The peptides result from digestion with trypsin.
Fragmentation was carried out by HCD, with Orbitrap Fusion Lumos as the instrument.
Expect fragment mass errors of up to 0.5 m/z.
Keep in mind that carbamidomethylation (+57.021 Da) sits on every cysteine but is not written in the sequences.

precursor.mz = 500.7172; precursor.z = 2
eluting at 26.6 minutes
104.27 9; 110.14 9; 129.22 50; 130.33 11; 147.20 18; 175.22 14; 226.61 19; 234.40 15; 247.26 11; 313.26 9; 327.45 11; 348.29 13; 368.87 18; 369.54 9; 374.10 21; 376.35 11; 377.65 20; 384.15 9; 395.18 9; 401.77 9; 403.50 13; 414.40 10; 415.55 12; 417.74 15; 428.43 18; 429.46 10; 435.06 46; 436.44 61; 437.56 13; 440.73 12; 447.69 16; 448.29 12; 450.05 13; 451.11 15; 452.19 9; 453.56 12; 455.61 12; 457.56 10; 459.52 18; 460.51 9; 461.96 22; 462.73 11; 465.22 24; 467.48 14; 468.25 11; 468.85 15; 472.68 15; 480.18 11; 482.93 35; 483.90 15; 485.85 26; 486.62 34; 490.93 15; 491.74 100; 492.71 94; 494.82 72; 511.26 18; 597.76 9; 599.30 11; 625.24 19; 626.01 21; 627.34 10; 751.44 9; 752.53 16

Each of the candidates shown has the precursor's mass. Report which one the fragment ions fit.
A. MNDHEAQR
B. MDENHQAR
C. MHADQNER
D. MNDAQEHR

The answer is B.

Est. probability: 99%
Assignments: 175.22 y1 | 374.10 y3 | 511.26 y4 | 625.24 y5 | 313.26 y5²⁺ | 435.06 y7²⁺ | 491.74 parent-H2O²⁺ | 110.14 imm(H)